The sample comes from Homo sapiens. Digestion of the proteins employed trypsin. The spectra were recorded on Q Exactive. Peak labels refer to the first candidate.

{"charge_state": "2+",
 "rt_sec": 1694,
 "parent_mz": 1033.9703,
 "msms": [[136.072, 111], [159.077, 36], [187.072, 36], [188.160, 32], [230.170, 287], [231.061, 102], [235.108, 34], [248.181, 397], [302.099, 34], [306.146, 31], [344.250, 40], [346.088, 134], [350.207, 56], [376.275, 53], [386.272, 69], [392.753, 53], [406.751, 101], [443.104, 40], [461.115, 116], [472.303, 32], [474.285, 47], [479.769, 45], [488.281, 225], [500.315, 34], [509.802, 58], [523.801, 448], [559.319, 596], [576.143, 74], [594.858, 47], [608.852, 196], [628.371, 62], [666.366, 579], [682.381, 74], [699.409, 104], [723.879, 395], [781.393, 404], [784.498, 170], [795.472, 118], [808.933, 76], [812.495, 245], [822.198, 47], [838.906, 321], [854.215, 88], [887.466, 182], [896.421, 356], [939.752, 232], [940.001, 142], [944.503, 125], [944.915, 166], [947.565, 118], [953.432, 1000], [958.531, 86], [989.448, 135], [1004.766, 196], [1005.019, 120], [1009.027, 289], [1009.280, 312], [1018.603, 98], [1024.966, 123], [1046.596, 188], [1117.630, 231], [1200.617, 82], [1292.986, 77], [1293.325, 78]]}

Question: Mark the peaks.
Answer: 559.319 -> b8++ | 666.366 -> b10++ | 781.393 -> b12++ | 723.879 -> b11++ | 896.421 -> b14++ | 838.906 -> b13++ | 230.170 -> tag ion | 812.495 -> b5 | 1117.630 -> b8 | 608.852 -> b9++ | 1046.596 -> b7 | 784.498 -> a5 | 989.448 -> b16++ | 346.088 -> int. DDD | 1024.966 -> precursor-H2O++ | 795.472 -> b5-NH3 | 461.115 -> int. DDDD | 699.409 -> b4 | 231.061 -> int. DD | 1018.603 -> a7 | 958.531 -> b6-NH3 | 682.381 -> b4-NH3 | 386.272 -> b1 | 628.371 -> b3 | 187.072 -> int. DA | 159.077 -> int. DA-CO | 500.315 -> b2 | 235.108 -> int. YA | 302.099 -> int. DDA | 306.146 -> int. YAA

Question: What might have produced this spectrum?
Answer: {"[TMT6plex]-RNQAIYAAVDDDDDDAA": "99%"}